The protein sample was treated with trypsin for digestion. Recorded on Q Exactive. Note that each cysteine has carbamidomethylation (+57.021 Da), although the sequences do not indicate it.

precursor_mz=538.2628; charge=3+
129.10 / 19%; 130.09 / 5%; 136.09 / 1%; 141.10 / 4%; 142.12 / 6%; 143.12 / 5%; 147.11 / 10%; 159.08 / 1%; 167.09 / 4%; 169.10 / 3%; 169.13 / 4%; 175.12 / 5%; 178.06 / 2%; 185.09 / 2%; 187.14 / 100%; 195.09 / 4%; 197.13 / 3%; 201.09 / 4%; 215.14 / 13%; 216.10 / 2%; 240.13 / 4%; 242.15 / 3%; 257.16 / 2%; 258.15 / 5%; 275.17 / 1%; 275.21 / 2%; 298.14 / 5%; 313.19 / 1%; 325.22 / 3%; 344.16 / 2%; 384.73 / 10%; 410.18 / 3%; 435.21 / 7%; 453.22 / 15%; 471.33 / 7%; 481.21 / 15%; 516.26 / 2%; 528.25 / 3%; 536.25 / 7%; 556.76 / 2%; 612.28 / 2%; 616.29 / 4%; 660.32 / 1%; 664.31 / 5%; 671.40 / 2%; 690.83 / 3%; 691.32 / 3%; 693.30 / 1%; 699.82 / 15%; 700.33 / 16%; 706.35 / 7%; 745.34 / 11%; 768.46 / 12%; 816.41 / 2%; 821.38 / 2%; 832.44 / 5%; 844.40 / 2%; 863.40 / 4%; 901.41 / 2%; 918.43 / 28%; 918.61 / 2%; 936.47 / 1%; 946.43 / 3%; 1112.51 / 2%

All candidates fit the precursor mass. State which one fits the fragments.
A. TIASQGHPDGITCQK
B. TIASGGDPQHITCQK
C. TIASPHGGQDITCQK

A. b and y ions with a match: 12 for A, 7 for B and 7 for C.

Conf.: almost certain
Peak labels: 129.10 -> y1-H2O, 130.09 -> y1-NH3, 147.11 -> y1, 159.08 -> int(AS), 167.09 -> int(GH-CO), 187.14 -> a2, 195.09 -> int(GH), 197.13 -> b2-H2O, 215.14 -> b2, 216.10 -> int(SQ), 257.16 -> y2-H2O, 258.15 -> y2-NH3, 275.17 -> y2, 344.16 -> int(ASQG), 410.18 -> int(SQGH), 528.25 -> y9²⁺, 536.25 -> y4, 556.76 -> y10²⁺, 612.28 -> y11-NH3²⁺, 664.31 -> y12²⁺, 690.83 -> y13-H2O²⁺, 691.32 -> y13-NH3²⁺, 699.82 -> y13²⁺, 700.33 -> y13²⁺ isotope, 706.35 -> y6, 821.38 -> y7, 901.41 -> y8-NH3, 918.43 -> y8, 1112.51 -> y10